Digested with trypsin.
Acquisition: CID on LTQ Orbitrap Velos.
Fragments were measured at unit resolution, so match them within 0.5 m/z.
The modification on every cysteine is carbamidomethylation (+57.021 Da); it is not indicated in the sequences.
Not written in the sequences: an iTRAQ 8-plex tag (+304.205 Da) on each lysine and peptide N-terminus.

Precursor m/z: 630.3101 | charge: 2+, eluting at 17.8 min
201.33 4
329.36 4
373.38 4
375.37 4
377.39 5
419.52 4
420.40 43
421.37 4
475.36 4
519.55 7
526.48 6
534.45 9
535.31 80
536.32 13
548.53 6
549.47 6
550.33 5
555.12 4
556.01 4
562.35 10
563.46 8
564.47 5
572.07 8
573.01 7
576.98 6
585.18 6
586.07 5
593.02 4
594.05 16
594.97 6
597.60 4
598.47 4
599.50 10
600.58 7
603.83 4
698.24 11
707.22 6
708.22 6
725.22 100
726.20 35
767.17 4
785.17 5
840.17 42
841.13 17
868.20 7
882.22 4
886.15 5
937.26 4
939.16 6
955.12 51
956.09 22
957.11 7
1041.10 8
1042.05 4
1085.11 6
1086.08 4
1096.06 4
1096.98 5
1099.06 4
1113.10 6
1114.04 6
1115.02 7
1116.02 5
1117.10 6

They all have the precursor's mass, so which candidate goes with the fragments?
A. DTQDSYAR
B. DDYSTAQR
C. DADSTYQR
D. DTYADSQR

B; DDYSTAQR.

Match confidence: 0.99
Identified fragments: 420.40: b1 or y7^2+, 535.31: b2, 536.32: b2 isotope, 562.35: y5, 698.24: b3, 707.22: y6-H2O, 725.22: y6, 726.20: y6 isotope, 785.17: b4, 840.17: y7, 841.13: y7 isotope